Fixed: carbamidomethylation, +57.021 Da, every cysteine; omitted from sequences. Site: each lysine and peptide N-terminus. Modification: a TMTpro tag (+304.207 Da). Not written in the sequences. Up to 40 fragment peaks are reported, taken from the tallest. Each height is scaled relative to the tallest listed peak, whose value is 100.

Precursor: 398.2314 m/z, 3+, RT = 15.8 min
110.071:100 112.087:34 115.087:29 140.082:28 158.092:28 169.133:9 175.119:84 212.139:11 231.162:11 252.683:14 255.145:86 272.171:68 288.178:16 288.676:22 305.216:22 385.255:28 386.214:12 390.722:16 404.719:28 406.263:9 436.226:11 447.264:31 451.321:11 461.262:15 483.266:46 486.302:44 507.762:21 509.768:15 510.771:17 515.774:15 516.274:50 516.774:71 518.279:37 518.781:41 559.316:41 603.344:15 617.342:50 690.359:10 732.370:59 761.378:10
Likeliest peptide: RDMTIPR
Est. probability: 99%
Modified residues: only the fixed ones
Formula: C44[13C]7H90N14[15N]2O14S
Bonds covered: 6 of 6
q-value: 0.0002
Order not fixed by the main ion series: none
Peak annotations: y2-NH3 = 255.145; y1 = 175.119; y2 = 272.171; y6 = 732.370; y5 = 617.342; y4 = 486.302; b2-NH3 = 559.316; imm R-NH3 = 112.087; y3 = 385.255; b4++ = 404.719; y1-NH3 = 158.092; b2++ = 288.676; cleaved tag = 305.216; b5++ = 461.262; b1++ = 231.162; b3-NH3 = 690.359

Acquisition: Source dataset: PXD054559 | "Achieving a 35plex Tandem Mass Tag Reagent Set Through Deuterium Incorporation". The sample material stems from Homo sapiens. The sample: material: cells. Digest: trypsin. The spectra were recorded with HCD fragmentation.